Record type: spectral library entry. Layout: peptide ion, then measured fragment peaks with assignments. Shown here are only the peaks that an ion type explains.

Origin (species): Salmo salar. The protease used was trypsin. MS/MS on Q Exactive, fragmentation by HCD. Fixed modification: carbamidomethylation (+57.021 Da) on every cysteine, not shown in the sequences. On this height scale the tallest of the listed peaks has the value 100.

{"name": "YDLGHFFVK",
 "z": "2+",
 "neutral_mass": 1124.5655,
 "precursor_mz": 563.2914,
 "mz_array": [136.08, 147.11, 129.10, 130.09, 279.10, 251.10, 120.08, 110.07, 540.32, 734.40, 342.16, 424.25, 367.70, 962.51, 195.09, 847.48, 246.18, 308.17, 339.19, 677.38, 393.25, 489.22, 295.14, 171.11, 733.33, 285.14, 481.76],
 "intensity_array": [100, 44, 41, 37, 22, 20, 18, 13, 13, 12, 9, 9, 8, 8, 8, 8, 8, 7, 7, 6, 5, 5, 5, 4, 4, 4, 4],
 "assignment": ["imm. Y", "y1", "y1-H2O", "y1-NH3", "b2", "a2", "imm. F", "imm. H", "y4", "y6", "int GHF", "y7²⁺", "y6²⁺", "y8", "int GH", "y7", "y2", "int LGH", "y5²⁺", "y5", "y3", "int GHFF", "int FF", "int LG", "b6", "int HF", "y8²⁺"]}
How sure: almost certain, 99%

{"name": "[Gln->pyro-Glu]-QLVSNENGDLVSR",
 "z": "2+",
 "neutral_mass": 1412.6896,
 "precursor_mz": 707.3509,
 "mz_array": [262.15, 760.39, 474.30, 646.35, 889.43, 361.22, 175.12, 324.19, 202.08, 1090.51, 296.20, 197.13, 1003.46, 871.42, 187.11, 654.30, 225.12, 1073.48, 331.12, 244.09, 159.11, 743.36, 411.22, 184.07, 185.16, 986.45, 589.33, 872.41, 245.12, 169.10, 301.15, 313.11, 393.21, 213.16, 216.10],
 "intensity_array": [100, 57, 41, 40, 39, 35, 33, 30, 28, 24, 22, 19, 18, 17, 15, 14, 14, 13, 12, 12, 11, 11, 9, 9, 9, 8, 7, 7, 7, 6, 6, 6, 6, 5, 5],
 "assignment": ["y2", "y7", "y4", "y6", "y8", "y3", "y1", "b3", "int SN", "y10", "a3", "a2", "y9", "y8-H2O", "int VS", "b6", "b2", "y10-NH3", "int SNE", "int NE", "int VS-CO", "y7-NH3", "b4", "int SN-H2O", "int LV-CO", "y9-NH3", "y5", "y8-NH3", "y2-NH3", "int VS-H2O", "int VSN", "int SNE-H2O", "b4-H2O", "int LV", "int NE-CO"]}
How sure: almost certain, 99%

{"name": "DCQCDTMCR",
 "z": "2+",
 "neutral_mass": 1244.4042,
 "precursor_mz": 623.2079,
 "mz_array": [567.24, 276.06, 682.26, 842.30, 101.07, 175.12, 335.15, 970.35, 476.68, 953.32, 248.07, 466.19, 404.12, 133.04, 318.12, 825.27, 158.09, 289.09, 664.25, 157.11, 386.11, 377.11],
 "intensity_array": [100, 89, 84, 81, 72, 68, 64, 55, 54, 50, 42, 26, 25, 20, 20, 17, 17, 16, 15, 13, 13, 12],
 "assignment": ["y4", "b2", "y5", "y6", "imm. Q", "y1", "y2", "y7", "y7-H2O²⁺", "y7-NH3", "a2", "y3", "b3", "imm. C(cam)", "y2-NH3", "y6-NH3", "y1-NH3", "int CQ", "y5-H2O", "y1-H2O", "b3-H2O", "int CDT"]}
How sure: almost certain, 99%